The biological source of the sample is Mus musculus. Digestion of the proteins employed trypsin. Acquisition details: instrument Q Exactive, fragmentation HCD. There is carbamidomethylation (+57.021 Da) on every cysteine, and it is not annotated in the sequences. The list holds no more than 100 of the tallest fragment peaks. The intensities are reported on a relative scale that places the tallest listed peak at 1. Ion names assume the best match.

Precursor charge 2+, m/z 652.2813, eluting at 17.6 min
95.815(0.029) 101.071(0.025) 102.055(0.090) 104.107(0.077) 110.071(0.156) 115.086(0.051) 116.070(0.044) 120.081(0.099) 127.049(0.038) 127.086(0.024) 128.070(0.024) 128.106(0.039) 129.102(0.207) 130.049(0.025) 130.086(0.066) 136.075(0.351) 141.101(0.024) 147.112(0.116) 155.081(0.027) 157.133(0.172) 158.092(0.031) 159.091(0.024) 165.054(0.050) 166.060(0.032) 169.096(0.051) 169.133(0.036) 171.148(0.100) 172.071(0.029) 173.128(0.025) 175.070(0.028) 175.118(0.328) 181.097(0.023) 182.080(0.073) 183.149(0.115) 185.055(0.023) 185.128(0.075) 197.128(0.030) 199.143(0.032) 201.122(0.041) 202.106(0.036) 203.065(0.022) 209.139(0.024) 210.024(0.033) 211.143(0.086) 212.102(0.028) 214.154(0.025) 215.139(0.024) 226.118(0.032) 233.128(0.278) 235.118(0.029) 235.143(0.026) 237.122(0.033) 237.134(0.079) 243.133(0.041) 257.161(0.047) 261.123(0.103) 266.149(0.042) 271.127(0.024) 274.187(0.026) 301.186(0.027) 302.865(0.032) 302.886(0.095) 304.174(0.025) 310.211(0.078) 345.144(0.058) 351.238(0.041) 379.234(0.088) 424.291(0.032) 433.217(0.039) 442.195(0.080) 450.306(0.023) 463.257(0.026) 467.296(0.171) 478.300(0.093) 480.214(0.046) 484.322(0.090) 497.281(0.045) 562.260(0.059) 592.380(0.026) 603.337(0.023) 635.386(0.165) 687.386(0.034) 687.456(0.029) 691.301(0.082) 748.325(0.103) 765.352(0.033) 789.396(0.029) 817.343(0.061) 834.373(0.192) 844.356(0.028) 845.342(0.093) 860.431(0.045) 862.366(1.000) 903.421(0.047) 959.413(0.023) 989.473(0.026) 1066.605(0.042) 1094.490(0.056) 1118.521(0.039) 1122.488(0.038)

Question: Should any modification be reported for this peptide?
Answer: No, none.

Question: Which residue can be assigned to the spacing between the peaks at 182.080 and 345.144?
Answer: Between the peaks lies a gap of 163.064, matching tyrosine (Y), for which the residue mass is 163.063.

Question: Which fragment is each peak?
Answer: 182.080 [y1 +Y], 345.144 [y2 +Y], 442.195 [y3 +P], 304.174 [b2 +RF], 433.217 [b3 +E], 562.260 [b4 +E], 691.301 [b5 +E], 748.325 [b6 +G], 862.366 [b7 +N], 959.413 [b8 +P], 480.214 [b8++], 1122.488 [b9 +Y], 844.356 [b7-H2O], 845.342 [b7-NH3], 834.373 [a7], 1094.490 [a9], 102.055 [E immonium], 120.081 [F immonium], 136.075 [Y immonium]

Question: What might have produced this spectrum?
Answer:
1. RFEEEGNPYY (prob. 99%)

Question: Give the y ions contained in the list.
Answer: y1, y2 and y3.